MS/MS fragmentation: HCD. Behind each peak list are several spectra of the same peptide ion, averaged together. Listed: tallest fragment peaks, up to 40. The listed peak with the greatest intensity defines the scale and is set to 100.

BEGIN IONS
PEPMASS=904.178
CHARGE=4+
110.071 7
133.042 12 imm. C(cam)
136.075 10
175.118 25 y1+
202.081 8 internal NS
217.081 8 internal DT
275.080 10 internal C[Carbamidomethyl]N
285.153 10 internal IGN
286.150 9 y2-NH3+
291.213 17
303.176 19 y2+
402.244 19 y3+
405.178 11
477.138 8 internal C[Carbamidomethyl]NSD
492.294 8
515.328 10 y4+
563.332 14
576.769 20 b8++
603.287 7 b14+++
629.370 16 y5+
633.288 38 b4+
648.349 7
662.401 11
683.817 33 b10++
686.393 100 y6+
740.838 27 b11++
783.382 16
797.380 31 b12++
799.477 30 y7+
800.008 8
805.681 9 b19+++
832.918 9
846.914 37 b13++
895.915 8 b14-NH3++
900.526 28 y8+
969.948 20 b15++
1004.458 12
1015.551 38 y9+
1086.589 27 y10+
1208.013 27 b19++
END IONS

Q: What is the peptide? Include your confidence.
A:
- [iTRAQ4plex]-RGC[Carbamidomethyl]DTRFDVDNLVDMC[Carbamidomethyl]NSDLADTIGNLVQR, firm

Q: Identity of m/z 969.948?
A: That's b15++ at m/z 969.948, in other words the first 15 residues (RGCDTRFDVDNLVDM), charge 2+.

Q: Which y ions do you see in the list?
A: y1, y2, y3, y4, y5, y6, y7, y8, y9 and y10.